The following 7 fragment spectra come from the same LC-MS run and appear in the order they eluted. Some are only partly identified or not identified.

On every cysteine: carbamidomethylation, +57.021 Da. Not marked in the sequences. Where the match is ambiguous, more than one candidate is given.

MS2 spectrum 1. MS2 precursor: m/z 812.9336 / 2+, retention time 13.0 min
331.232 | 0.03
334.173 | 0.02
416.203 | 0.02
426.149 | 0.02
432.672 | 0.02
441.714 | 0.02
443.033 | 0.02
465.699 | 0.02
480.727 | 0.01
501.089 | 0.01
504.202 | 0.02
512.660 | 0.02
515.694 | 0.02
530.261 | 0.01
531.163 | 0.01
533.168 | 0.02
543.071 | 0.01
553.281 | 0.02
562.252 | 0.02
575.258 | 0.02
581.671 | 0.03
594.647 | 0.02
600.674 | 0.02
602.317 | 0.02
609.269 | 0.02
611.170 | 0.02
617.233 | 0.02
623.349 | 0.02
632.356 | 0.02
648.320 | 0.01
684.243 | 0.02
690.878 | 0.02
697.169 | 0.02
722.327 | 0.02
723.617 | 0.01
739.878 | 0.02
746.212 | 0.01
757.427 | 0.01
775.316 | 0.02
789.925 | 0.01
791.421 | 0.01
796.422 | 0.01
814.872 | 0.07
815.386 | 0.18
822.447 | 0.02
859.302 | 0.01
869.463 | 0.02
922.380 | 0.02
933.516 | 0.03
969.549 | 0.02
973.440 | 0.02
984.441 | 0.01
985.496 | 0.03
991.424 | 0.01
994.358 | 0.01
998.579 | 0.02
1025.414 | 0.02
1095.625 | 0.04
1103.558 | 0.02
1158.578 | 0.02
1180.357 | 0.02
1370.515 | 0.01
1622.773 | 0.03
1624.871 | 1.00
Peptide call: GTKENPKNPNDVLAK
Confidence in the match: 90%
Runners-up: none found
Calculated monoisotopic mass: 1623.8580 Da | Precursor mass error: -3.3 ppm | Explained intensity: 48% | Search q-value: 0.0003
What each peak is:
331.232 | 0.03 [y3]
334.173 | 0.02 [none]
416.203 | 0.02 [none]
426.149 | 0.02 [none]
432.672 | 0.02 [none]
441.714 | 0.02 [none]
443.033 | 0.02 [none]
465.699 | 0.02 [none]
480.727 | 0.01 [none]
501.089 | 0.01 [none]
504.202 | 0.02 [none]
512.660 | 0.02 [none]
515.694 | 0.02 [none]
530.261 | 0.01 [b5]
531.163 | 0.01 [none]
533.168 | 0.02 [none]
543.071 | 0.01 [none]
553.281 | 0.02 [none]
562.252 | 0.02 [none]
575.258 | 0.02 [none]
581.671 | 0.03 [none]
594.647 | 0.02 [none]
600.674 | 0.02 [none]
602.317 | 0.02 [none]
609.269 | 0.02 [none]
611.170 | 0.02 [none]
617.233 | 0.02 [none]
623.349 | 0.02 [none]
632.356 | 0.02 [none]
648.320 | 0.01 [none]
684.243 | 0.02 [none]
690.878 | 0.02 [none]
697.169 | 0.02 [none]
722.327 | 0.02 [none]
723.617 | 0.01 [none]
739.878 | 0.02 [b14++]
746.212 | 0.01 [none]
757.427 | 0.01 [none]
775.316 | 0.02 [none]
789.925 | 0.01 [none]
791.421 | 0.01 [none]
796.422 | 0.01 [none]
814.872 | 0.07 [none]
815.386 | 0.18 [none]
822.447 | 0.02 [none]
859.302 | 0.01 [none]
869.463 | 0.02 [b8]
922.380 | 0.02 [none]
933.516 | 0.03 [none]
969.549 | 0.02 [none]
973.440 | 0.02 [none]
984.441 | 0.01 [none]
985.496 | 0.03 [none]
991.424 | 0.01 [none]
994.358 | 0.01 [none]
998.579 | 0.02 [y9]
1025.414 | 0.02 [none]
1095.625 | 0.04 [y10]
1103.558 | 0.02 [none]
1158.578 | 0.02 [none]
1180.357 | 0.02 [none]
1370.515 | 0.01 [none]
1622.773 | 0.03 [none]
1624.871 | 1.00 [parent]

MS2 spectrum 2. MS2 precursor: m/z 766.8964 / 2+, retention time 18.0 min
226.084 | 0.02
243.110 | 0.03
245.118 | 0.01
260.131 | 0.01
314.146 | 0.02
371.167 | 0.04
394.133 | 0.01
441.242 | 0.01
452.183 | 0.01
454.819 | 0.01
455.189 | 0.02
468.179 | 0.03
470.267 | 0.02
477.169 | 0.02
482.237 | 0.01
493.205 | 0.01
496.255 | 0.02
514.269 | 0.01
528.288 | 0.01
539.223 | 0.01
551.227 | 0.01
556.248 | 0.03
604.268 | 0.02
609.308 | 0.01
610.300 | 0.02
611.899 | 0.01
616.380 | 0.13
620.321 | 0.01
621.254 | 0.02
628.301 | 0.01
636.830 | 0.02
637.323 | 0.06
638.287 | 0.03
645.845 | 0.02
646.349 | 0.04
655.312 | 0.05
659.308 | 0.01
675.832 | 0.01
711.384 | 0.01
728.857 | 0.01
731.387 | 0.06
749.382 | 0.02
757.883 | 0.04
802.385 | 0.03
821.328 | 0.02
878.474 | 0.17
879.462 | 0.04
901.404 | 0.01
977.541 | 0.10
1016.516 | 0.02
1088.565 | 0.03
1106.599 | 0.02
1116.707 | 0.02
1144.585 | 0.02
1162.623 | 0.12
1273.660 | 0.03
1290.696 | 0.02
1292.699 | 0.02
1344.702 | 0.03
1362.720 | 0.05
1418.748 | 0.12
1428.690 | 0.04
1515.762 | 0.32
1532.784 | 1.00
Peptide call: NGAQGQVFDGGNKIK
Confidence in the match: 99%
Runners-up: none found
Calculated monoisotopic mass: 1531.7743 Da | Precursor mass error: +2.6 ppm | Explained intensity: 66% | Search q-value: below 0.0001
What each peak is:
226.084 | 0.02 [b3-NH3]
243.110 | 0.03 [b3]
245.118 | 0.01 [none]
260.131 | 0.01 [none]
314.146 | 0.02 [int. QGQ]
371.167 | 0.04 [b4]
394.133 | 0.01 [none]
441.242 | 0.01 [none]
452.183 | 0.01 [none]
454.819 | 0.01 [none]
455.189 | 0.02 [none]
468.179 | 0.03 [none]
470.267 | 0.02 [none]
477.169 | 0.02 [none]
482.237 | 0.01 [none]
493.205 | 0.01 [none]
496.255 | 0.02 [none]
514.269 | 0.01 [none]
528.288 | 0.01 [none]
539.223 | 0.01 [b6-NH3]
551.227 | 0.01 [none]
556.248 | 0.03 [b6]
604.268 | 0.02 [none]
609.308 | 0.01 [none]
610.300 | 0.02 [none]
611.899 | 0.01 [none]
616.380 | 0.13 [y6]
620.321 | 0.01 [none]
621.254 | 0.02 [none]
628.301 | 0.01 [b13-H2O++]
636.830 | 0.02 [none]
637.323 | 0.06 [y12-NH3++]
638.287 | 0.03 [b7-NH3]
645.845 | 0.02 [y12++]
646.349 | 0.04 [none]
655.312 | 0.05 [b7]
659.308 | 0.01 [none]
675.832 | 0.01 [none]
711.384 | 0.01 [none]
728.857 | 0.01 [none]
731.387 | 0.06 [none]
749.382 | 0.02 [none]
757.883 | 0.04 [parent-H2O++]
802.385 | 0.03 [b8]
821.328 | 0.02 [none]
878.474 | 0.17 [y8]
879.462 | 0.04 [none]
901.404 | 0.01 [none]
977.541 | 0.10 [y9]
1016.516 | 0.02 [none]
1088.565 | 0.03 [y10-NH3]
1106.599 | 0.02 [none]
1116.707 | 0.02 [none]
1144.585 | 0.02 [none]
1162.623 | 0.12 [y11]
1273.660 | 0.03 [y12-NH3]
1290.696 | 0.02 [y12]
1292.699 | 0.02 [none]
1344.702 | 0.03 [y13-NH3]
1362.720 | 0.05 [none]
1418.748 | 0.12 [y14]
1428.690 | 0.04 [none]
1515.762 | 0.32 [none]
1532.784 | 1.00 [parent]

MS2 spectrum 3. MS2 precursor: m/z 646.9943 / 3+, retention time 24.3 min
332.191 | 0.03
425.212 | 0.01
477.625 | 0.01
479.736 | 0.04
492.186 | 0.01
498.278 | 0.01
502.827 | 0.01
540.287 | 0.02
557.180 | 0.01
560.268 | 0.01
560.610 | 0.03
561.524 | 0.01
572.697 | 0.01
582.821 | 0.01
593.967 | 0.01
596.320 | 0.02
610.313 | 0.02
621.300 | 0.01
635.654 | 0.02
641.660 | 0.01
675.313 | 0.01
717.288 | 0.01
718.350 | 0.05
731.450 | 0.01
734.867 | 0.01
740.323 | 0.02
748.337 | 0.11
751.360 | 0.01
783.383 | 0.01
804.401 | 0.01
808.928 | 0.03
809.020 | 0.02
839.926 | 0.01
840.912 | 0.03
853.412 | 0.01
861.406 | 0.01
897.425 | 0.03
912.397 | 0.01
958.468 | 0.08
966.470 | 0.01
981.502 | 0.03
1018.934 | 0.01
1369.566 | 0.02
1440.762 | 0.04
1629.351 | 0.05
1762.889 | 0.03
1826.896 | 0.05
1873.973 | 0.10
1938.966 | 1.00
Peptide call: LFDKDAYKPLPM[+15.9949]GDGQK
Confidence in the match: 90%
Runners-up: none found
Calculated monoisotopic mass: 1937.9557 Da | Precursor mass error: +2.8 ppm | Explained intensity: 64% | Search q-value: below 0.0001
What each peak is:
332.191 | 0.03 [y3]
425.212 | 0.01 [none]
477.625 | 0.01 [none]
479.736 | 0.04 [y9++]
492.186 | 0.01 [none]
498.278 | 0.01 [none]
502.827 | 0.01 [none]
540.287 | 0.02 [none]
557.180 | 0.01 [none]
560.268 | 0.01 [none]
560.610 | 0.03 [none]
561.524 | 0.01 [none]
572.697 | 0.01 [none]
582.821 | 0.01 [none]
593.967 | 0.01 [none]
596.320 | 0.02 [b10++]
610.313 | 0.02 [none]
621.300 | 0.01 [none]
635.654 | 0.02 [none]
641.660 | 0.01 [none]
675.313 | 0.01 [none]
717.288 | 0.01 [none]
718.350 | 0.05 [y13++]
731.450 | 0.01 [none]
734.867 | 0.01 [none]
740.323 | 0.02 [none]
748.337 | 0.11 [y7]
751.360 | 0.01 [none]
783.383 | 0.01 [none]
804.401 | 0.01 [b14++]
808.928 | 0.03 [none]
809.020 | 0.02 [none]
839.926 | 0.01 [none]
840.912 | 0.03 [none]
853.412 | 0.01 [b7]
861.406 | 0.01 [y8]
897.425 | 0.03 [none]
912.397 | 0.01 [none]
958.468 | 0.08 [y9]
966.470 | 0.01 [none]
981.502 | 0.03 [b8]
1018.934 | 0.01 [none]
1369.566 | 0.02 [none]
1440.762 | 0.04 [none]
1629.351 | 0.05 [none]
1762.889 | 0.03 [none]
1826.896 | 0.05 [none]
1873.973 | 0.10 [none]
1938.966 | 1.00 [parent]

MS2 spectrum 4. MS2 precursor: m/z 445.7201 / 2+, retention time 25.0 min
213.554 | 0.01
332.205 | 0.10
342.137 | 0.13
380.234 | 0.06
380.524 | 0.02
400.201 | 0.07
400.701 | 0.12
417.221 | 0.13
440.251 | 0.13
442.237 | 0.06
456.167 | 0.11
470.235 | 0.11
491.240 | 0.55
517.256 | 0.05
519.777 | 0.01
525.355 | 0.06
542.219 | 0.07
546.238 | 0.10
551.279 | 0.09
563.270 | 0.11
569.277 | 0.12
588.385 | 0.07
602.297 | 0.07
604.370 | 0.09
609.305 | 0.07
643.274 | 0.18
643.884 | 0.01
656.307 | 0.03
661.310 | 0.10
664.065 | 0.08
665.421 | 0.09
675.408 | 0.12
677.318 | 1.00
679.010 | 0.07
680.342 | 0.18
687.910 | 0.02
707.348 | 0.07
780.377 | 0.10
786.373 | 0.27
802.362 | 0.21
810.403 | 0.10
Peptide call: NVWCVGR
Confidence in the match: 70%
Runners-up: none found
What each peak is:
213.554 | 0.01 [none]
332.205 | 0.10 [none]
342.137 | 0.13 [none]
380.234 | 0.06 [none]
380.524 | 0.02 [none]
400.201 | 0.07 [b3]
400.701 | 0.12 [none]
417.221 | 0.13 [none]
440.251 | 0.13 [none]
442.237 | 0.06 [none]
456.167 | 0.11 [none]
470.235 | 0.11 [none]
491.240 | 0.55 [y4]
517.256 | 0.05 [none]
519.777 | 0.01 [none]
525.355 | 0.06 [none]
542.219 | 0.07 [b4-H2O]
546.238 | 0.10 [none]
551.279 | 0.09 [none]
563.270 | 0.11 [none]
569.277 | 0.12 [none]
588.385 | 0.07 [none]
602.297 | 0.07 [none]
604.370 | 0.09 [none]
609.305 | 0.07 [none]
643.274 | 0.18 [none]
643.884 | 0.01 [none]
656.307 | 0.03 [none]
661.310 | 0.10 [none]
664.065 | 0.08 [none]
665.421 | 0.09 [none]
675.408 | 0.12 [none]
677.318 | 1.00 [y5]
679.010 | 0.07 [none]
680.342 | 0.18 [none]
687.910 | 0.02 [none]
707.348 | 0.07 [none]
780.377 | 0.10 [none]
786.373 | 0.27 [none]
802.362 | 0.21 [none]
810.403 | 0.10 [none]

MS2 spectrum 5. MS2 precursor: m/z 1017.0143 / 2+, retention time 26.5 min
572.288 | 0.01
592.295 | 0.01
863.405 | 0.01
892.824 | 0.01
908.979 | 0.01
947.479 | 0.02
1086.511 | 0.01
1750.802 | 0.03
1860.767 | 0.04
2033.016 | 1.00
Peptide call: SESKDANQILAGNITENTK
Confidence in the match: 60%
Runners-up: none found
What each peak is:
572.288 | 0.01 [none]
592.295 | 0.01 [y5]
863.405 | 0.01 [none]
892.824 | 0.01 [none]
908.979 | 0.01 [y17++]
947.479 | 0.02 [y9]
1086.511 | 0.01 [none]
1750.802 | 0.03 [none]
1860.767 | 0.04 [none]
2033.016 | 1.00 [parent]

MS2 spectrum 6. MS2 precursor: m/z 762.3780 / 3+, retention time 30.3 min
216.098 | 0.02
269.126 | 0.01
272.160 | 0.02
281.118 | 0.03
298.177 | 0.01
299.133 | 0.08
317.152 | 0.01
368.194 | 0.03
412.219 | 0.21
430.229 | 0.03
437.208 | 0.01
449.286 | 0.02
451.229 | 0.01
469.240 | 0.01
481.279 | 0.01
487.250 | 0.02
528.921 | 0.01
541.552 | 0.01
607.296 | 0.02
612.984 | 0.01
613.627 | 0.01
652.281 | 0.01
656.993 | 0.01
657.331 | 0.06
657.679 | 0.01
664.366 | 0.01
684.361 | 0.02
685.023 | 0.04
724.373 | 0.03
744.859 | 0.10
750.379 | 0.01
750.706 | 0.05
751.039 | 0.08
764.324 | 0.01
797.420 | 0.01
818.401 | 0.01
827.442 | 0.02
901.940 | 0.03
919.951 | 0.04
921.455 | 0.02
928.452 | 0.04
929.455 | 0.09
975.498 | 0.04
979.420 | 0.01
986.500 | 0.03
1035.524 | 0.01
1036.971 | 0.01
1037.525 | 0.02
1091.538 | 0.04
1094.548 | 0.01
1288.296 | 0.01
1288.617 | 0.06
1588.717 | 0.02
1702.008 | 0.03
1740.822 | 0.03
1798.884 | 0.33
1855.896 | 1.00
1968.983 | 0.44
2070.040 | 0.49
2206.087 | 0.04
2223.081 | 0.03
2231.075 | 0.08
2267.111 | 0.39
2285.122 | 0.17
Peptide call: NTTIGPNVSIGNGCHVTDSTIK
Confidence in the match: 90%
Runners-up: none found
Calculated monoisotopic mass: 2284.1118 Da | Precursor mass error: +0.2 ppm | Explained intensity: 69% | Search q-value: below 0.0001
What each peak is:
216.098 | 0.02 [b2]
269.126 | 0.01 [int. GPN]
272.160 | 0.02 [int. TIG]
281.118 | 0.03 [none]
298.177 | 0.01 [none]
299.133 | 0.08 [b3-H2O]
317.152 | 0.01 [none]
368.194 | 0.03 [int. GPNV]
412.219 | 0.21 [b4-H2O]
430.229 | 0.03 [b4]
437.208 | 0.01 [none]
449.286 | 0.02 [none]
451.229 | 0.01 [none]
469.240 | 0.01 [b5-H2O]
481.279 | 0.01 [none]
487.250 | 0.02 [b5]
528.921 | 0.01 [none]
541.552 | 0.01 [none]
607.296 | 0.02 [y11-H2O++]
612.984 | 0.01 [none]
613.627 | 0.01 [none]
652.281 | 0.01 [none]
656.993 | 0.01 [none]
657.331 | 0.06 [none]
657.679 | 0.01 [none]
664.366 | 0.01 [none]
684.361 | 0.02 [none]
685.023 | 0.04 [none]
724.373 | 0.03 [none]
744.859 | 0.10 [y14++]
750.379 | 0.01 [none]
750.706 | 0.05 [none]
751.039 | 0.08 [none]
764.324 | 0.01 [none]
797.420 | 0.01 [b8]
818.401 | 0.01 [none]
827.442 | 0.02 [none]
901.940 | 0.03 [none]
919.951 | 0.04 [y18-NH3++]
921.455 | 0.02 [none]
928.452 | 0.04 [y18++]
929.455 | 0.09 [none]
975.498 | 0.04 [none]
979.420 | 0.01 [none]
986.500 | 0.03 [none]
1035.524 | 0.01 [y20++]
1036.971 | 0.01 [none]
1037.525 | 0.02 [b11-NH3]
1091.538 | 0.04 [none]
1094.548 | 0.01 [none]
1288.296 | 0.01 [none]
1288.617 | 0.06 [y12]
1588.717 | 0.02 [none]
1702.008 | 0.03 [none]
1740.822 | 0.03 [none]
1798.884 | 0.33 [y17]
1855.896 | 1.00 [y18]
1968.983 | 0.44 [y19]
2070.040 | 0.49 [y20]
2206.087 | 0.04 [none]
2223.081 | 0.03 [none]
2231.075 | 0.08 [none]
2267.111 | 0.39 [none]
2285.122 | 0.17 [parent]

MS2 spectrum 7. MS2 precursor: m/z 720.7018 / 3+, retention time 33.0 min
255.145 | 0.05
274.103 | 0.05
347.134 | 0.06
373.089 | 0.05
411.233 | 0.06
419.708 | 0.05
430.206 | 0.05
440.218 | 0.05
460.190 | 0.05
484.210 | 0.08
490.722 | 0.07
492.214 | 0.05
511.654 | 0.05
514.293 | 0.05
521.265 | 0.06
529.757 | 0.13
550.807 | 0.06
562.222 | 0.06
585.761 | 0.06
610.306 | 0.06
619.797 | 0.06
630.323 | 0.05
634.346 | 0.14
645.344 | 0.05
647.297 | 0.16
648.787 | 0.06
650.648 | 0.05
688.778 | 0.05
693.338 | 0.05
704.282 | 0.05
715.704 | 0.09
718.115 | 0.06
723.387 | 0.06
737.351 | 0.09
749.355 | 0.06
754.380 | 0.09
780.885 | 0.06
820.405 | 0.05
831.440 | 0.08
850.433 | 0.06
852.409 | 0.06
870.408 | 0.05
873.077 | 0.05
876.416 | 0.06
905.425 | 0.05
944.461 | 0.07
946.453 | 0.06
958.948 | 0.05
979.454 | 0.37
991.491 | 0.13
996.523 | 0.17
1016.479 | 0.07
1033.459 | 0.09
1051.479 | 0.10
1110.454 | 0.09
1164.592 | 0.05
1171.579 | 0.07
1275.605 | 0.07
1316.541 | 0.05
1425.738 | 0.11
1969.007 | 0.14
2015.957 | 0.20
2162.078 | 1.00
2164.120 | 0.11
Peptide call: LINQNNGIEISSQDLSTGEK
Confidence in the match: 90%
Runners-up: none found
Calculated monoisotopic mass: 2159.0706 Da | Precursor mass error: +6.0 ppm | Explained intensity: 20% | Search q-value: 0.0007
What each peak is:
255.145 | 0.05 [none]
274.103 | 0.05 [none]
347.134 | 0.06 [none]
373.089 | 0.05 [none]
411.233 | 0.06 [none]
419.708 | 0.05 [none]
430.206 | 0.05 [y8-H2O++]
440.218 | 0.05 [none]
460.190 | 0.05 [none]
484.210 | 0.08 [none]
490.722 | 0.07 [none]
492.214 | 0.05 [none]
511.654 | 0.05 [none]
514.293 | 0.05 [none]
521.265 | 0.06 [y5]
529.757 | 0.13 [none]
550.807 | 0.06 [none]
562.222 | 0.06 [none]
585.761 | 0.06 [none]
610.306 | 0.06 [none]
619.797 | 0.06 [none]
630.323 | 0.05 [none]
634.346 | 0.14 [y6]
645.344 | 0.05 [none]
647.297 | 0.16 [none]
648.787 | 0.06 [none]
650.648 | 0.05 [none]
688.778 | 0.05 [none]
693.338 | 0.05 [none]
704.282 | 0.05 [none]
715.704 | 0.09 [none]
718.115 | 0.06 [none]
723.387 | 0.06 [none]
737.351 | 0.09 [b7-NH3]
749.355 | 0.06 [y7]
754.380 | 0.09 [b7]
780.885 | 0.06 [y15-NH3++]
820.405 | 0.05 [none]
831.440 | 0.08 [none]
850.433 | 0.06 [b8-NH3]
852.409 | 0.06 [none]
870.408 | 0.05 [none]
873.077 | 0.05 [none]
876.416 | 0.06 [none]
905.425 | 0.05 [none]
944.461 | 0.07 [none]
946.453 | 0.06 [y9-H2O]
958.948 | 0.05 [y18-NH3++]
979.454 | 0.37 [none]
991.491 | 0.13 [none]
996.523 | 0.17 [b9]
1016.479 | 0.07 [none]
1033.459 | 0.09 [y10-H2O]
1051.479 | 0.10 [y10]
1110.454 | 0.09 [none]
1164.592 | 0.05 [y11]
1171.579 | 0.07 [none]
1275.605 | 0.07 [y12-H2O]
1316.541 | 0.05 [none]
1425.738 | 0.11 [none]
1969.007 | 0.14 [none]
2015.957 | 0.20 [none]
2162.078 | 1.00 [none]
2164.120 | 0.11 [none]

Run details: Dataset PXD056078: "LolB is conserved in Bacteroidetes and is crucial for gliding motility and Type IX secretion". The sample under study is from Flavobacterium johnsoniae. Membranes pelleted by ultracentrifugation, inner membrane solubilized with N-lauroylsarcosine; FASP trypsin digestion; nanoElute2 60 min gradient, C18 25 cm column; timsTOF Pro PASEF; PEAKS label-free quantification. Digestion was done with trypsin. Mass spectrometer: timsTOF Pro.